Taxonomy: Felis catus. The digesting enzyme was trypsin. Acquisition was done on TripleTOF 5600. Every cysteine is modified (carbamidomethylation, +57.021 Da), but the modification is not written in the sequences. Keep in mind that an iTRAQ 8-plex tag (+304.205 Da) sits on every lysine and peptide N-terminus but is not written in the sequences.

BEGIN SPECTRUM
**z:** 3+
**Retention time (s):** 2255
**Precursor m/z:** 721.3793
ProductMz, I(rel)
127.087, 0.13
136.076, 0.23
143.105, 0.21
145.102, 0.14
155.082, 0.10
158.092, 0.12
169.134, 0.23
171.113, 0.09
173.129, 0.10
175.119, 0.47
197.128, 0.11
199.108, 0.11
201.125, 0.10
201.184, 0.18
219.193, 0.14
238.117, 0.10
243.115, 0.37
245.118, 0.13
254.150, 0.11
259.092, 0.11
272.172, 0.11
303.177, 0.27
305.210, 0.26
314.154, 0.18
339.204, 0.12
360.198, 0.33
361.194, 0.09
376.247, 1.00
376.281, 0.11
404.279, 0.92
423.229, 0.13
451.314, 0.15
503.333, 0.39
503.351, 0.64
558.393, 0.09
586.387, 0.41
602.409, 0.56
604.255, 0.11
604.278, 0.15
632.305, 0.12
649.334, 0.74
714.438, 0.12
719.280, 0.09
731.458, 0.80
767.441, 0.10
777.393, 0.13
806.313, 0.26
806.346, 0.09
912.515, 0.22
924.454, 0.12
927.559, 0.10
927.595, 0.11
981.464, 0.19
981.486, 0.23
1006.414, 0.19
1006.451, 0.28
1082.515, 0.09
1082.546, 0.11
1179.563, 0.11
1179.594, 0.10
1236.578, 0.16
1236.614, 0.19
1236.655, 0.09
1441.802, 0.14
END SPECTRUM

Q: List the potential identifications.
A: APIQESLISLSDEDANR [99%]

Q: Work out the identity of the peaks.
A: 376.25 b_1, 175.12 y_1, 586.39 b_3, 360.20 y_3, 1006.45 y_9, 806.31 y_7, 912.52 b_6-H2O, 604.28 y_5, 339.20 internal PIQ, 158.09 y_1-NH3, 714.44 b_4, 238.12 y_4++, 558.39 a_3

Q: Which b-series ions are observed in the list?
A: b1, b3 and b4.